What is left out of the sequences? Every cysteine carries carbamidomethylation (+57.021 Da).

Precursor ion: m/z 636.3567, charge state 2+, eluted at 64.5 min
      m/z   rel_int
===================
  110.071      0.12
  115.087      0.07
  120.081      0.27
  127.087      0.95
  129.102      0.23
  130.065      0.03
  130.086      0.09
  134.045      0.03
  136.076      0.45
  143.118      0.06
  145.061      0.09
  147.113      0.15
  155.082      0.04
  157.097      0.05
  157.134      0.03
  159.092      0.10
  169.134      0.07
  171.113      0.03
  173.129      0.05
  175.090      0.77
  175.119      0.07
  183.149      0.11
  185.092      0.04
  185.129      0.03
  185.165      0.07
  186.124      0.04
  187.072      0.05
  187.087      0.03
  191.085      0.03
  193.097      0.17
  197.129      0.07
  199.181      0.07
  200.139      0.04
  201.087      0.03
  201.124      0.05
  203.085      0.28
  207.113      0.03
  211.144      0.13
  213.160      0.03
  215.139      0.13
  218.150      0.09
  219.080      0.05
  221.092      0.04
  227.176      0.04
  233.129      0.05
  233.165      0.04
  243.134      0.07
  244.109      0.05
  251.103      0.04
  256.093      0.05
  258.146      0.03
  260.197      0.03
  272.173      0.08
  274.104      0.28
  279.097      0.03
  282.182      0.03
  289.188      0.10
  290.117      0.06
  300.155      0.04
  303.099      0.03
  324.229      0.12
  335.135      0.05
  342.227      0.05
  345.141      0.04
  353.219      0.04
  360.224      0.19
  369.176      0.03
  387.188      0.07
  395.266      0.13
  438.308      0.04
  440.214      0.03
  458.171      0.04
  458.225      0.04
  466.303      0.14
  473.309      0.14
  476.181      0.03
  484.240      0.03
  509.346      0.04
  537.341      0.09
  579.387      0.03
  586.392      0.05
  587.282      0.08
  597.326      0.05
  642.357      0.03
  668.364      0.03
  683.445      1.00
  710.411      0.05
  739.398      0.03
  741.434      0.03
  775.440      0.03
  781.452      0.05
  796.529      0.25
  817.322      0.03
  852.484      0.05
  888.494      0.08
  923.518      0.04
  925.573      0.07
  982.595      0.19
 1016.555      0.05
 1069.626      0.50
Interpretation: AMSGELPLLAAAK
Estimated probability: 99%
Formula: C56H98N14O17S; Calculated monoisotopic mass: 1270.6955 Da; Precursor mass error: +2.6 ppm; Explained intensity: 51%; Bond coverage: 11 of 12; Neutral mass: 1270.699 Da
What each peak is: y1 +K 147.113 | y2 +A 218.150 | y3 +A 289.188 | y4 +A 360.224 | y5 +L 473.309 | y6 +L 586.392 | y7 +P 683.445 | y7++ 342.227 | y8 +L 796.529 | y9 +E 925.573 | y10 +G 982.595 | y11 +S 1069.626 | b2 +AM 203.085 | b3 +S 290.117 | b5 +GE 476.181 | y1-H2O 129.102 | y1-NH3 130.086 | y2-H2O 200.139 | y2-NH3 201.124 | b5-H2O 458.171 | a2 175.090 | int SGE-H2O 256.093 | int SGE 274.104 | int GEL 300.155 | int LPL 324.229 | int SGEL 387.188 | int PLLA 395.266 | int PLLAA 466.303 | int PLLAAA 537.341

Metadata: Protease for the digest: trypsin. Instrument: Orbitrap Exploris 480 (fragmentation by HCD).